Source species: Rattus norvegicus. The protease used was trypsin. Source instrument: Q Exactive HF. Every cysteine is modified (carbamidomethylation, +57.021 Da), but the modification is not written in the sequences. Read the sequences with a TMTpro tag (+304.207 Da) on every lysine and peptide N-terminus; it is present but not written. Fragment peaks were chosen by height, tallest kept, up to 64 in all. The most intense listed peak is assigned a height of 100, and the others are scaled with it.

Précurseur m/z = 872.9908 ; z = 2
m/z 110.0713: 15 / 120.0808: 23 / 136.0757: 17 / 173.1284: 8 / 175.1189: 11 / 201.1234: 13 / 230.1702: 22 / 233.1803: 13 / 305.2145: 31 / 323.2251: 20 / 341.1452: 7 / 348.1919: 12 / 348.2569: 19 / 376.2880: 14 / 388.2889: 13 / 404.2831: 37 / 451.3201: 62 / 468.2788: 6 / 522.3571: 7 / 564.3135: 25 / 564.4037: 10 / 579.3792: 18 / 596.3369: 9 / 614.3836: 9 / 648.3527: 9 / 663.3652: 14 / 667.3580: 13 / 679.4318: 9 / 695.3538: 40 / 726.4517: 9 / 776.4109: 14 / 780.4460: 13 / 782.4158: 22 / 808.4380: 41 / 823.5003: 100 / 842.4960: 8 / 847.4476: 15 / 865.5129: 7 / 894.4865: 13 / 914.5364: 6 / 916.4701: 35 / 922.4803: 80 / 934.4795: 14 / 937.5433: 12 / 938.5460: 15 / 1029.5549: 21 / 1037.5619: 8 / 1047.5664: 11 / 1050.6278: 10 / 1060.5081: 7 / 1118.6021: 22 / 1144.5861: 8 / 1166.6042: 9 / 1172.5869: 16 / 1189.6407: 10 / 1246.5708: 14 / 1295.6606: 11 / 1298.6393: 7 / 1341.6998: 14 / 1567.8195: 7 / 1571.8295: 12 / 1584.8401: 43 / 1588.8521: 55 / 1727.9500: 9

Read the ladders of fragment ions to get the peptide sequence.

The precursor has m/z 872.9908 and charge 2+, which gives a neutral mass of 1743.967 Da.

y series, read from the C-terminus, starting from water plus a proton (19.018):
y1 451.3201: +432.3023 = K(+304.21)
y2 579.3792: +128.0591 = Q
y3 726.4517: +147.0725 = F
y4 823.5003: +97.0486 = P
y5 937.5433: +114.0430 = N
y6 1050.6278: +113.0845 = L/I
y8 1341.6998: +291.0720 = perhaps C(+57.02) + M (order unknown)
Interval from the last y ion to the full peptide (MH+): 403.27 = V with the terminal +304.21

Reading from the N-terminal end, the b series starts at a proton (1.007):
b1 404.2831: +403.2758 = V with the terminal +304.21
b2 564.3135: +160.0304 = C(+57.02)
b3 695.3538: +131.0403 = M
b4 808.4380: +113.0842 = L/I
b5 922.4803: +114.0423 = N
b7 1166.6042: +244.1239 = perhaps F + P, or L/I + M (order unknown)
Taking water and the last b ion from MH+ leaves 560.36 = perhaps K(+304.21) + Q (order unknown)

The match is VCMLNPFQK (calculated mass 1743.966 Da). Caveat: nothing in these steps tells L from I.

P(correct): 99%
Fragment annotation: 451.3201 is y(1), 579.3792 is y(2), 726.4517 is y(3), 823.5003 is y(4), 937.5433 is y(5), 1050.6278 is y(6), 1341.6998 is y(8), 404.2831 is b(1), 564.3135 is b(2), 695.3538 is b(3), 808.4380 is b(4), 922.4803 is b(5), 1166.6042 is b(7), 376.2880 is a(1), 667.3580 is a(3), 780.4460 is a(4), 894.4865 is a(5), 120.0808 is F immonium, 305.2145 is whole tag